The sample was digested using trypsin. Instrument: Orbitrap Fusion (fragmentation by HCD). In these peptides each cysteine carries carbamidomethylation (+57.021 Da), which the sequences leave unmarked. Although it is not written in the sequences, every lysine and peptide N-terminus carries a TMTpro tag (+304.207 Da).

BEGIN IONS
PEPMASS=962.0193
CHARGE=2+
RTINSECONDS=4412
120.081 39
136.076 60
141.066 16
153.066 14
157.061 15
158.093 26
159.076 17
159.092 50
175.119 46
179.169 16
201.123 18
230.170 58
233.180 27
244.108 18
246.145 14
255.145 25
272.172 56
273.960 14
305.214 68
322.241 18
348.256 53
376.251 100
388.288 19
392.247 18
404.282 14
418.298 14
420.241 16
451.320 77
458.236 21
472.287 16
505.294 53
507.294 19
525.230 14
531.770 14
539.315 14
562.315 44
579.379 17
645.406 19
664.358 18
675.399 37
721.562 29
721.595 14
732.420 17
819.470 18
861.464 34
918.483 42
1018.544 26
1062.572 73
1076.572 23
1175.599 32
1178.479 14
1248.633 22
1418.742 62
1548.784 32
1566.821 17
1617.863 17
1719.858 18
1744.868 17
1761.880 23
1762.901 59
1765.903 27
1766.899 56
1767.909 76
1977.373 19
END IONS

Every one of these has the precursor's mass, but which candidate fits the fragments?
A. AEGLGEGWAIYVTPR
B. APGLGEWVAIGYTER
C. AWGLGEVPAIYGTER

AEGLGEGWAIYVTPR, listed as A. b and y ion matches: 15 for A, 2 for B and 3 for C.

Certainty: 0.99
Assigned peaks: 376.251 = b1; 1062.572 = y9; 305.214 = whole tag; 1418.742 = y13; 136.076 = immonium Y; 272.172 = y2; 348.256 = a1; 505.294 = b2; 159.092 = immonium W; 175.119 = y1; 562.315 = b3; 918.483 = b7; 675.399 = b4; 861.464 = b6; 1175.599 = b9; 158.093 = y1-NH3; 255.145 = y2-NH3; 1248.633 = y11; 201.123 = int VT; 244.108 = int GW; 819.470 = y7; 732.420 = b5; 472.287 = y4